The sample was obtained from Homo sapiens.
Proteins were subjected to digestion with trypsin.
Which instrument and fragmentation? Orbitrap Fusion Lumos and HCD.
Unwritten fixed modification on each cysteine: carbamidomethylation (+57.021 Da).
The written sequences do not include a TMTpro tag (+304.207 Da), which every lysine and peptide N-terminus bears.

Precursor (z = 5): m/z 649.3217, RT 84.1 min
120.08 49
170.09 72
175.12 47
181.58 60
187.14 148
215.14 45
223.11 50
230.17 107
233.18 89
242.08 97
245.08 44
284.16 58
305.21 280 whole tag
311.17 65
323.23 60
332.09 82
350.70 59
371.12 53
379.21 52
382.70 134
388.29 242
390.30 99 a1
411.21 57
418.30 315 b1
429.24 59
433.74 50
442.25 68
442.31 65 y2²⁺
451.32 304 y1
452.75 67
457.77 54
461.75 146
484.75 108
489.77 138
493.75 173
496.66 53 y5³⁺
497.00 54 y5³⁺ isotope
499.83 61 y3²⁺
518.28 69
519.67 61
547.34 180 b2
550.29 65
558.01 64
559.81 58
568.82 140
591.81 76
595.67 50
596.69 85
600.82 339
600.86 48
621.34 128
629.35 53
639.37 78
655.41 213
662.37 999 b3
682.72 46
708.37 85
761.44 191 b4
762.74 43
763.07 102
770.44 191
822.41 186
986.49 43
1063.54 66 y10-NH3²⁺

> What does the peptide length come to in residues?
It contains 17 residues.

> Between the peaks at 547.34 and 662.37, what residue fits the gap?
Difference 115.03, in line with aspartate (D) (residue mass 115.03).

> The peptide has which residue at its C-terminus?
That is lysine (K).

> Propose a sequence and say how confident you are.
  IEDVGS(ph)DEEDDS(ph)GKDKK | 99%

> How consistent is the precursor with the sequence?
The error is -2.0 ppm relative to the theoretical m/z of 649.3230.

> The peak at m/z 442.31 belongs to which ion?
The signal at m/z 442.31 is annotated y2²⁺: the last 2 residues (KK), charge 2+.

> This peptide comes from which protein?
Heat shock protein HSP 90-beta (HSP90AB1, P08238), residues 250 to 266; the same sequence is also encoded elsewhere (other genes: 1).

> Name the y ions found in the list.
y1, y2, y3 and y5.